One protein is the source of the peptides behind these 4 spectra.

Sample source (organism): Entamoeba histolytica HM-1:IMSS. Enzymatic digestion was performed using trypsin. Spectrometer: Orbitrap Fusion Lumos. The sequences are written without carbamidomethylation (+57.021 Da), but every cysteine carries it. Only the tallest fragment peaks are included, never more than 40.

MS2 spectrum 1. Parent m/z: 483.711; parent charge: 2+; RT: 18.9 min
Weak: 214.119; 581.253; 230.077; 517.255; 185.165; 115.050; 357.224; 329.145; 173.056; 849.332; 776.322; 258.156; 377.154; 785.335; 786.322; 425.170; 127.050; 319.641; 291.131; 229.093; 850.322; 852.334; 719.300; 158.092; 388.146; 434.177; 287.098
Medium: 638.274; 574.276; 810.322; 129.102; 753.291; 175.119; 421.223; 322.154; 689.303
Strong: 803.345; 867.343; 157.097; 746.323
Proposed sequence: VGGDGCVM[Oxidation]R
Estimated probability: 0.99
Other possibilities: nothing close
What each peak is:
803.35	y8-CH4SO+
867.34	y8+
157.10	b2+
746.32	y7-CH4SO+
638.27	y5+
574.28	y5-CH4SO+
810.32	y7+
129.10	a2+
175.12	y1+
421.22	y3+
322.15	y2+
689.30	y6-CH4SO+
214.12	b3+
581.25	y4+
230.08	internal GGD
517.26	y4-CH4SO+
115.05	internal GG
357.22	y3-CH4SO+
329.15	b4+
173.06	internal GD
849.33	y8-H2O+
258.16	y2-CH4SO+
377.15	y6++
425.17	y8-H2O++
319.64	y5++
291.13	y4++
850.32	y8-NH3+
158.09	y1-NH3+
434.18	y8++
287.10	internal GGDG

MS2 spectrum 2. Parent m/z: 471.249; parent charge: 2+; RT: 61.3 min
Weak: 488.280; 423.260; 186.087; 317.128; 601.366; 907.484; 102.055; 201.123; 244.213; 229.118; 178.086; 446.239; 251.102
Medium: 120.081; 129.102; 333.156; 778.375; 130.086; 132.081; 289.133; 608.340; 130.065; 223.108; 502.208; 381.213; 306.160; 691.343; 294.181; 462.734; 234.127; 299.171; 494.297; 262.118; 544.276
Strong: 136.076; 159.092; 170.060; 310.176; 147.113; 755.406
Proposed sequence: WFNAIYK
Estimated probability: 0.99
Other possibilities: nothing close
What each peak is:
136.08	imm Y
159.09	imm W
310.18	y2+
147.11	y1+
755.41	y6+
120.08	imm F
129.10	y1-H2O+
333.16	internal FNA
130.09	y1-NH3+
608.34	y5+
502.21	b4-NH3+
306.16	a2+
462.73	prec-NH3++
299.17	internal NAI
494.30	y4+
262.12	internal FN
423.26	y3+
186.09	internal NA
446.24	internal FNAI
Likely interfering peptide: YSFYSFK, charge 2, m/z 471.23; its peaks: b2+ 251.10, y2+ 294.18, y3+ 381.21, y4+ 544.28, y5+ 691.34, y6+ 778.38

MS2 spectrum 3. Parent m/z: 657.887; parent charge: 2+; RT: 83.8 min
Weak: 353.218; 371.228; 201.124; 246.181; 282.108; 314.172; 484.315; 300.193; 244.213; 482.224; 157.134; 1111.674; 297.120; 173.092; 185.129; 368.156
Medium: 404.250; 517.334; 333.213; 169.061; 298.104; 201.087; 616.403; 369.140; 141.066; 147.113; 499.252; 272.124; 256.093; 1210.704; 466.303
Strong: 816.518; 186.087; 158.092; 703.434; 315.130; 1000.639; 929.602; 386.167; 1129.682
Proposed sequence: NAEAILSVLASVK
Estimated probability: 0.99
Other possibilities: nothing close
What each peak is:
816.52	y8+
186.09	b2+
158.09	a2+
703.43	y7+
315.13	b3+
1000.64	y10+
929.60	y9+
386.17	b4+
1129.68	y11+
404.25	y4+
517.33	y5+
333.21	y3+
169.06	b2-NH3+
298.10	b3-NH3+
201.09	internal AE
616.40	y6+
369.14	b4-NH3+
147.11	y1+
499.25	b5+
272.12	internal AEA
371.23	internal SVLA
201.12	internal LS
246.18	y2+
314.17	internal EAI
300.19	y6-NH3++
482.22	b5-NH3+
157.13	internal AI-CO
1111.67	y11-H2O+
297.12	b3-H2O+
173.09	internal AE-CO
185.13	internal AI
368.16	b4-H2O+

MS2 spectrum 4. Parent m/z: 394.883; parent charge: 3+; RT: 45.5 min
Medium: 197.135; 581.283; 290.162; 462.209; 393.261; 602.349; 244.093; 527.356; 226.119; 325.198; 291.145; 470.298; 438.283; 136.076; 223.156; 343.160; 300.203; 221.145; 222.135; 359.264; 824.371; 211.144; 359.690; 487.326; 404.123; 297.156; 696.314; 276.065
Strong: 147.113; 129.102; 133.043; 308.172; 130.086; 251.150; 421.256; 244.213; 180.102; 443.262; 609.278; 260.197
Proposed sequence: HLGICDQVIK
Estimated probability: 0.99
Other possibilities: nothing close
What each peak is:
147.11	y1+
129.10	y1-H2O+
133.04	imm C(cam)
308.17	b3+
130.09	y1-NH3+
251.15	b2+
421.26	b4+
260.20	y2+
581.28	b5+
290.16	b3-H2O+
393.26	a4+
602.35	y5+
244.09	internal DQ
291.15	b5++
470.30	y4-NH3+
223.16	a2+
343.16	internal DQV
359.26	y3+
824.37	b7+
487.33	y4+
404.12	internal CDQ
696.31	b6+
276.07	internal CD

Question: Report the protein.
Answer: Actin-related protein 2/3 complex subunit 5 (EHI_103440, B1N2Q5).

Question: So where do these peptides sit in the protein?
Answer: HLGICDQVIK (17-26), NAEAILSVLASVK (55-67), WFNAIYK (113-119), VGGDGCVMR (120-128).

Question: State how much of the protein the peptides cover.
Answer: 29% (39 of 136 residues).